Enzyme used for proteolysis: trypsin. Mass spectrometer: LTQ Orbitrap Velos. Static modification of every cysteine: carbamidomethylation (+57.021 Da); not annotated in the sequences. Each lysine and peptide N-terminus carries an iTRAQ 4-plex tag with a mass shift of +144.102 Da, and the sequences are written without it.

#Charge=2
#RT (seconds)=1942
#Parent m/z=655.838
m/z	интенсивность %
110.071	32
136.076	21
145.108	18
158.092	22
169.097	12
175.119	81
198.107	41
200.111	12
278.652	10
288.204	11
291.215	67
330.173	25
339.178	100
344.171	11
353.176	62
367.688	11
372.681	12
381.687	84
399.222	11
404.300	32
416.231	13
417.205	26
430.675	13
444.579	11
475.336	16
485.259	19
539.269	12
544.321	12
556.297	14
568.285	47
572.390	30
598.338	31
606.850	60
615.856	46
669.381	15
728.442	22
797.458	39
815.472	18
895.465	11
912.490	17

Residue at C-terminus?
Arginine, symbol R.

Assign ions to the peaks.
175.119,y1
606.850,precursor-H3PO4++
158.092,y1-NH3
728.442,y6
485.259,b3-H3PO4
145.108,intact tag
912.490,y8-H3PO4
669.381,b5-H3PO4
556.297,b4-H3PO4
544.321,y4
288.204,y2
278.652,b4-H3PO4++

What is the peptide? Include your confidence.
RDS[+79.9663]ALQQLR [very strong, 99%]

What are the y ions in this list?
y1, y2, y4 and y6.